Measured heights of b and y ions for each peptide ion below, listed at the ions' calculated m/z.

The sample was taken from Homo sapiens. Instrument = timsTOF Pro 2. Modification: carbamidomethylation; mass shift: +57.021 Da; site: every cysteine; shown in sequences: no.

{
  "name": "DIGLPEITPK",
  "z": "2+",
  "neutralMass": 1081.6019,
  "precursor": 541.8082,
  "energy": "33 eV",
  "mz": [229.118, 244.166, 286.140, 345.213, 399.224, 458.297, 587.340, 684.393, 797.477, 854.498],
  "I": [477, 430, 698, 619, 340, 302, 319, 1000, 291, 721],
  "assignment": ["b2", "y2", "b3", "y3", "b4", "y4", "y5", "y6", "y7", "y8"]
}

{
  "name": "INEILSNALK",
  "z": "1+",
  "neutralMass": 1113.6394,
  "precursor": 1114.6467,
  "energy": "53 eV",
  "mz": [445.277, 470.261, 532.309, 583.345, 645.393, 758.477, 855.457, 887.520, 968.541],
  "I": [762, 817, 701, 1000, 622, 512, 756, 61, 323],
  "assignment": ["y4", "b4", "y5", "b5", "y6", "y7", "b8", "y8", "b9"]
}

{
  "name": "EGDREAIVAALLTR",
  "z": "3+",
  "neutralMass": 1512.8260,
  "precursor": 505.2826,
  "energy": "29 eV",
  "mz": [276.167, 389.251, 435.719, 502.335, 506.757, 573.372, 587.242, 644.409, 658.279, 743.477, 771.363, 870.432, 927.599, 941.469, 1012.506],
  "I": [493, 343, 160, 1000, 920, 830, 277, 743, 563, 483, 377, 347, 320, 197, 363],
  "assignment": ["y2", "y3", "b8 2+", "y4", "b10 2+", "y5", "b5", "y6", "b6", "y7", "b7", "b8", "y9", "b9", "b10"]
}

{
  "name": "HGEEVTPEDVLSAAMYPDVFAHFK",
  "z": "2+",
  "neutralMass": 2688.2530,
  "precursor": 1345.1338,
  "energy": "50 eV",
  "mz": [552.241, 653.289, 748.414, 879.384, 1093.480],
  "I": [522, 721, 950, 1000, 596],
  "assignment": ["b5", "b6", "y6", "b8", "b10"]
}

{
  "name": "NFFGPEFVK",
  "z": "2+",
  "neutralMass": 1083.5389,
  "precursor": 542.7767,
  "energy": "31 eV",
  "mz": [246.181, 262.119, 393.250, 409.187, 619.345, 676.366, 823.435, 970.503],
  "I": [403, 469, 405, 295, 531, 1000, 474, 185],
  "assignment": ["y2", "b2", "y3", "b3", "y5", "y6", "y7", "y8"]
}

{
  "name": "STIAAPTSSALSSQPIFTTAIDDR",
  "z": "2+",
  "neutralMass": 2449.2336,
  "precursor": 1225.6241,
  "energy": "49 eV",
  "mz": [373.208, 405.173, 518.257, 589.294, 690.342, 791.389, 816.410, 887.447, 938.458, 1000.531, 1051.542, 1148.595, 1174.595, 1302.654],
  "I": [663, 1000, 564, 506, 494, 546, 494, 896, 279, 523, 657, 692, 832, 698],
  "assignment": ["b4", "y3", "y4", "y5", "y6", "y7", "b9", "b10", "y8", "b11", "y9", "y10", "b13", "b14"]
}

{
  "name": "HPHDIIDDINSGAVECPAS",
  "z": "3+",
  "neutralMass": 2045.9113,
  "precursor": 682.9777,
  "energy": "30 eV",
  "mz": [235.119, 274.140, 357.190, 372.178, 414.704, 434.170, 472.217, 487.205, 528.759, 563.213, 585.781, 600.289, 629.297, 657.807, 662.281, 693.326, 713.373, 733.319, 742.860, 790.340, 807.381, 828.400, 877.372, 887.397, 943.427, 971.442, 991.415, 1056.511, 1257.586, 1314.607, 1385.644],
  "I": [216, 616, 436, 216, 324, 430, 369, 313, 253, 175, 304, 413, 397, 356, 199, 395, 238, 428, 1000, 156, 702, 212, 250, 395, 426, 298, 166, 369, 114, 26, 268],
  "assignment": ["b2", "y3", "b6 2+", "b3", "b7 2+", "y4", "b8 2+", "b4", "b9 2+", "y5", "b10 2+", "b5", "b11 2+", "b12 2+", "y6", "b13 2+", "b6", "y7", "b14 2+", "y8", "b15 2+", "b7", "y9", "b16 2+", "b8", "b18 2+", "y10", "b9", "b11", "b12", "b13"]
}

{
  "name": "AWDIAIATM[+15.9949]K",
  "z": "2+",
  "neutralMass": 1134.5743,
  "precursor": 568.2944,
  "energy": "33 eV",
  "mz": [258.124, 294.148, 373.151, 395.196, 466.233, 486.235, 557.272, 579.317, 650.354, 670.356, 763.438, 842.441, 878.465, 1064.545],
  "I": [680, 620, 1000, 632, 724, 636, 444, 656, 880, 360, 84, 376, 624, 340],
  "assignment": ["b2", "y2", "b3", "y3", "y4", "b4", "b5", "y5", "y6", "b6", "y7", "b8", "y8", "y9"]
}

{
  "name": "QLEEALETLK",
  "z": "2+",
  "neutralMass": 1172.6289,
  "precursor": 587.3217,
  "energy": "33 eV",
  "mz": [260.197, 361.245, 371.193, 490.287, 500.235, 571.272, 603.371, 674.408, 684.356, 803.451, 914.447, 932.494, 1027.531, 1045.578],
  "I": [332, 421, 251, 274, 370, 181, 583, 1000, 270, 655, 202, 730, 109, 258],
  "assignment": ["y2", "y3", "b3", "y4", "b4", "b5", "y5", "y6", "b6", "y7", "b8", "y8", "b9", "y9"]
}

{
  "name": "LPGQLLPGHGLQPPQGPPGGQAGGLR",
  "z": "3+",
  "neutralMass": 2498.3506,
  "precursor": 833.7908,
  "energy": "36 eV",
  "mz": [396.224, 606.348, 644.841, 795.941, 909.490, 966.512, 1145.114, 1211.690],
  "I": [697, 1000, 831, 895, 887, 880, 437, 493],
  "assignment": ["b4", "b12 2+", "y14 2+", "b16 2+", "y10", "y11", "y24 2+", "b12"]
}

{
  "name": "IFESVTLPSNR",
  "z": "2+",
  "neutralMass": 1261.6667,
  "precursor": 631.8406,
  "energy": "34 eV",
  "mz": [261.160, 289.162, 376.194, 390.202, 473.247, 477.234, 576.303, 586.331, 677.350, 687.378, 786.447, 873.479, 1002.521, 1149.590],
  "I": [260, 125, 103, 230, 901, 233, 276, 163, 196, 1000, 182, 948, 716, 208],
  "assignment": ["b2", "y2", "y3", "b3", "y4", "b4", "b5", "y5", "b6", "y6", "y7", "y8", "y9", "y10"]
}

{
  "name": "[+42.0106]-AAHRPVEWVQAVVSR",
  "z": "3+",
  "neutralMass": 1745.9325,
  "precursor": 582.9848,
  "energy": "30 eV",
  "mz": [288.156, 379.730, 402.212, 460.288, 478.252, 495.251, 531.325, 544.785, 575.305, 608.815, 635.351, 644.333, 659.383, 674.373, 758.452, 781.931, 803.416, 944.531, 989.495, 1073.574, 1088.564],
  "I": [575, 790, 917, 377, 452, 714, 1000, 710, 175, 421, 528, 857, 611, 428, 322, 417, 417, 421, 365, 290, 464],
  "assignment": ["b5 2+", "y7 2+", "b7 2+", "y4", "b4", "b8 2+", "y5", "b9 2+", "b5", "b10 2+", "y11 2+", "b11 2+", "y6", "b6", "y7", "y13 2+", "b7", "y8", "b8", "y9", "b9"]
}

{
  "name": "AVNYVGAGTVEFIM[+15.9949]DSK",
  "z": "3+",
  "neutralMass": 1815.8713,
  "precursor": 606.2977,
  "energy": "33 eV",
  "mz": [285.156, 349.172, 448.219, 492.739, 496.207, 547.287, 604.309, 607.292, 609.291, 635.803, 675.346, 685.337, 732.367, 756.360, 823.890, 833.415, 873.424, 885.402, 932.484, 984.471, 1061.526, 1085.518, 1142.540, 1208.595, 1213.577, 1270.598, 1369.667],
  "I": [256, 222, 271, 193, 473, 335, 107, 77, 617, 216, 116, 97, 119, 381, 38, 220, 158, 1000, 110, 178, 93, 200, 104, 108, 50, 130, 118],
  "assignment": ["b3", "y3", "b4", "y8 2+", "y4", "b5", "b6", "y11 2+", "y5", "y12 2+", "b7", "y13 2+", "b8", "y6", "y15 2+", "b9", "y16 2+", "y7", "b10", "y8", "b11", "y9", "y10", "b12", "y11", "y12", "y13"]
}